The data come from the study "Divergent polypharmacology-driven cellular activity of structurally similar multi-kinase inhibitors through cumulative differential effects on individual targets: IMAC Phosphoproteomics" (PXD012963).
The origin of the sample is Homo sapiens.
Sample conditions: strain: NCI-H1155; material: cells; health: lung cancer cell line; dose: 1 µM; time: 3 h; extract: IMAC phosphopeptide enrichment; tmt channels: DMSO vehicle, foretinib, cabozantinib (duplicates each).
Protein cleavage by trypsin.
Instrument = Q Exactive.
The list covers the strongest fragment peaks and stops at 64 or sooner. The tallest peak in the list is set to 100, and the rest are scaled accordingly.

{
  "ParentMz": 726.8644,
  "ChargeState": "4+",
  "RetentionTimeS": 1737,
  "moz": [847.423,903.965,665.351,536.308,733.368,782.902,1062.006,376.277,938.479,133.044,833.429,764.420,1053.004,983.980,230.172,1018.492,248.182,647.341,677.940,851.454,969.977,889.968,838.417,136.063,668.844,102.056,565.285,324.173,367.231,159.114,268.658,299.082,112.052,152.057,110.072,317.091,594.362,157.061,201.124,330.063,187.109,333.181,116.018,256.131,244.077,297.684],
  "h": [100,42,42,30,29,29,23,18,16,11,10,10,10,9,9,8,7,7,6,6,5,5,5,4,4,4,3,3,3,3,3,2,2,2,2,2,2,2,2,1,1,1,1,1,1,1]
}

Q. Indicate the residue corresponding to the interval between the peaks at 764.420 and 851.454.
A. A residue mass of 87.032, that of serine (S), matches the observed gap of 87.034.

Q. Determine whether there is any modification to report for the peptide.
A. Yes - a TMT 6/10/11-plex tag on the N-terminus, carbamidomethylation on C14, carbamidomethylation on C19 and a TMT 6/10/11-plex tag on K20.

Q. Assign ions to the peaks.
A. 847.423 b12++, 903.965 b13++, 665.351 y3+, 536.308 y2+, 733.368 b10++, 782.902 b11++, 1062.006 b16-H2O++, 376.277 y1+, 938.479 y6+, 133.044 immonium C(cam), 764.420 y4+, 983.980 b14++, 230.172 cleaved tag, 1018.492 b15-H2O++, 647.341 y3-H2O+, 851.454 y5+, 838.417 b12-H2O++, 668.844 b9++, 102.056 immonium E, 565.285 b12+++, 324.173 y3-H2O++, 367.231 b1+, 159.114 internal SV-CO, 268.658 y2++, 110.072 immonium H, 594.362 b3+, 187.109 internal SV, 333.181 y3++, 297.684 b3++

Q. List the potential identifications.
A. [+229.1629]-HQVLNDRDEEVELC[+57.0215]SSVEC[+57.0215]K[+229.1629] (99%)